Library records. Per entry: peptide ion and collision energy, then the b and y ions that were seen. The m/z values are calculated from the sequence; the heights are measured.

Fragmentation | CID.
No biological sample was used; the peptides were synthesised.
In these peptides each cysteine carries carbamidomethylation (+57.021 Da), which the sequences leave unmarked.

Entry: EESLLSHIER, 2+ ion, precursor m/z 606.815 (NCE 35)
175.119: 244 y(1),
259.092: 346 b(2),
304.162: 860 y(2),
321.172: 132 y(5)^2,
346.124: 425 b(3),
377.714: 507 y(6)^2,
417.246: 1319 y(3),
434.256: 489 y(7)^2,
455.237: 16 b(8)^2,
459.209: 449 b(4),
477.772: 4934 y(8)^2,
542.293: 1049 y(9)^2,
554.305: 3750 y(4),
572.293: 543 b(5),
641.337: 9999 y(5),
659.325: 134 b(6),
754.421: 4614 y(6),
796.384: 430 b(7),
867.505: 912 y(7),
909.468: 589 b(8),
954.537: 2030 y(8),
1038.510: 767 b(9),
1083.579: 22 y(9)

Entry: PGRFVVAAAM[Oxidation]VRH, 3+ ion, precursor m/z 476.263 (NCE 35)
155.081: 34 b(2),
156.077: 1196 y(1),
156.095: 1196 b(3)^2,
206.127: 59 y(3)^2,
229.629: 43 b(4)^2,
279.163: 1168 b(5)^2,
279.644: 1168 y(4)^2,
311.183: 271 b(3),
312.178: 951 y(2),
315.163: 3459 y(5)^2,
328.698: 1616 b(6)^2,
350.682: 3191 y(6)^2,
364.216: 1955 b(7)^2,
386.200: 2846 y(7)^2,
399.735: 2462 b(8)^2,
411.246: 1903 y(3),
435.253: 1568 b(9)^2,
435.734: 1568 y(8)^2,
458.251: 699 b(4),
485.269: 37 y(9)^2,
508.771: 676 b(10)^2,
557.319: 1177 b(5),
558.282: 3022 y(4),
558.305: 3022 b(11)^2,
629.319: 2510 y(5),
636.356: 9999 b(12)^2,
636.853: 9999 y(11)^2,
656.388: 1644 b(6),
665.364: 258 y(12)^2,
700.356: 1614 y(6),
727.425: 1429 b(7),
771.393: 1059 y(7),
798.462: 1186 b(8),
869.499: 316 b(9),
870.461: 214 y(8),
969.530: 14 y(9),
1016.535: 59 b(10),
1115.603: 3 b(11),
1116.598: 9 y(10)

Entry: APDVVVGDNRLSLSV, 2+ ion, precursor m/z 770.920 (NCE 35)
284.124: 873 b(3),
318.202: 218 y(3),
383.193: 1760 b(4),
405.234: 242 y(4),
452.248: 87 y(8)^2,
482.261: 2822 b(5),
512.265: 221 b(10)^2,
518.318: 263 y(5),
530.293: 45 y(10)^2,
568.807: 457 b(11)^2,
579.828: 72 y(11)^2,
581.329: 2619 b(6),
612.323: 1230 b(12)^2,
629.362: 49 y(12)^2,
638.351: 584 b(7),
668.865: 2009 b(13)^2,
674.420: 433 y(6),
712.381: 3210 b(14)^2,
735.402: 662 y(14)^2,
753.378: 1496 b(8),
788.462: 2229 y(7),
867.421: 179 b(9),
903.489: 1788 y(8),
960.511: 9999 y(9),
1023.522: 1059 b(10),
1059.579: 7812 y(10),
1136.606: 2043 b(11),
1158.648: 3488 y(11),
1223.638: 1471 b(12),
1257.716: 454 y(12),
1336.722: 1033 b(13),
1372.743: 265 y(13),
1423.754: 24 b(14),
1469.796: 14 y(14)

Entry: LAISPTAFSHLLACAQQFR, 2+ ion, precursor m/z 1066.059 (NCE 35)
298.213: 14 b(3),
322.187: 399 y(2),
385.245: 248 b(4),
450.246: 702 y(3),
482.297: 75 b(5),
513.274: 86 b(10)^2,
578.305: 1166 y(4),
583.345: 283 b(6),
622.322: 282 y(10)^2,
626.358: 225 b(12)^2,
649.342: 1797 y(5),
654.382: 439 b(7),
665.838: 231 y(11)^2,
739.372: 589 y(12)^2,
777.411: 104 b(15)^2,
801.451: 572 b(8),
809.372: 6303 y(6),
825.414: 556 y(14)^2,
841.440: 742 b(16)^2,
880.409: 9877 y(7),
888.483: 372 b(9),
905.469: 168 b(17)^2,
993.493: 9999 y(8),
1009.517: 1605 y(18)^2,
1025.542: 2995 b(10),
1106.578: 5869 y(9),
1138.625: 4284 b(11),
1243.636: 5688 y(10),
1251.710: 4233 b(12),
1322.747: 2646 b(13),
1330.668: 7538 y(11),
1477.737: 4331 y(12),
1482.777: 771 b(14),
1548.774: 1379 y(13),
1553.814: 651 b(15),
1649.822: 684 y(14),
1681.873: 492 b(16),
1746.874: 2333 y(15),
1809.932: 329 b(17),
1833.906: 521 y(16),
1946.990: 28 y(17),
1957.000: 389 b(18)

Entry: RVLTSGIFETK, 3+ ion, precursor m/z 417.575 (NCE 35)
147.113: 498 y(1),
185.134: 538 b(3)^2,
189.105: 89 y(3)^2,
248.160: 646 y(2),
256.177: 209 b(2),
262.639: 2566 y(4)^2,
279.174: 140 b(5)^2,
307.685: 576 b(6)^2,
319.181: 1334 y(5)^2,
347.692: 1828 y(6)^2,
364.227: 6479 b(7)^2,
369.261: 523 b(3),
377.203: 1131 y(3),
391.208: 1622 y(7)^2,
437.761: 1162 b(8)^2,
441.732: 208 y(8)^2,
470.309: 1521 b(4),
498.274: 164 y(9)^2,
502.282: 1004 b(9)^2,
524.271: 9999 y(4),
547.808: 351 y(10)^2,
552.806: 543 b(10)^2,
557.341: 1350 b(5),
614.362: 4716 b(6),
637.356: 744 y(5),
694.377: 784 y(6),
727.446: 1064 b(7),
781.409: 204 y(7),
882.457: 8 y(8),
1003.557: 11 b(9)